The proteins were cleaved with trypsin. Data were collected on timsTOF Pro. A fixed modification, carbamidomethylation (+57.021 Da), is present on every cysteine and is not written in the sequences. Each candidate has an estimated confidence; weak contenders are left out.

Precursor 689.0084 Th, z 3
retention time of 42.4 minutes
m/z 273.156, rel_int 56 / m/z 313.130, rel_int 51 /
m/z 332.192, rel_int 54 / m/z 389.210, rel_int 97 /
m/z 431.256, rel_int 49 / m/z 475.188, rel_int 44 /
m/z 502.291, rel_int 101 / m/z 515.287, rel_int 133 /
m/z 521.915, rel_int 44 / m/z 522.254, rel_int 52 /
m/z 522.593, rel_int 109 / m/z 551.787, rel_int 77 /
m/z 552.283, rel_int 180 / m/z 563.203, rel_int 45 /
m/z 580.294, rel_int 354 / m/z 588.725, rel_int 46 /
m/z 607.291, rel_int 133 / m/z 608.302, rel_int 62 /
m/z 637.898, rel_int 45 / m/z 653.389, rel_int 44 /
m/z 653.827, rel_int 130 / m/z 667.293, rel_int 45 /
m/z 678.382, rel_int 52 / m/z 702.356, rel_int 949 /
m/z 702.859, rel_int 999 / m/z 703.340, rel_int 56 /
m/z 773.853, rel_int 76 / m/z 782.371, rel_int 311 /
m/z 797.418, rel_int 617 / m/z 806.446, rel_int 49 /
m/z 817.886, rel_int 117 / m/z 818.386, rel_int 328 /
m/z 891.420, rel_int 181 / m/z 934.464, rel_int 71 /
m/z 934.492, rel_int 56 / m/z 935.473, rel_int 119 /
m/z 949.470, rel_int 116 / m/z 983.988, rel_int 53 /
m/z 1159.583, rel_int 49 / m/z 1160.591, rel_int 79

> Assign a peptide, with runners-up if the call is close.
VALFACPFGPAHPNAPATAR [99%]

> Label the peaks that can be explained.
y5: 515.287
y8: 797.418
y9: 934.464
y11^2: 551.787
y12: 1159.583
y12^2: 580.294
y13^2: 653.827
y14^2: 702.356
y15^2: 782.371
y16^2: 817.886
y17^2: 891.420
b4: 431.256
b5: 502.291
y15-NH3^2: 773.853
internal ALF: 332.192
internal PFGPAH: 607.291
y14^2+i: 702.859

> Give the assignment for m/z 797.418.
m/z 797.418: y8, the last 8 residues (PNAPATAR), charge 1+.

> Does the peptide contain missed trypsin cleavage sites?
Count: 0.

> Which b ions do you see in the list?
b4 and b5.

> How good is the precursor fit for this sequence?
Calculation gives m/z 689.0194, hence an error of -16.0 ppm.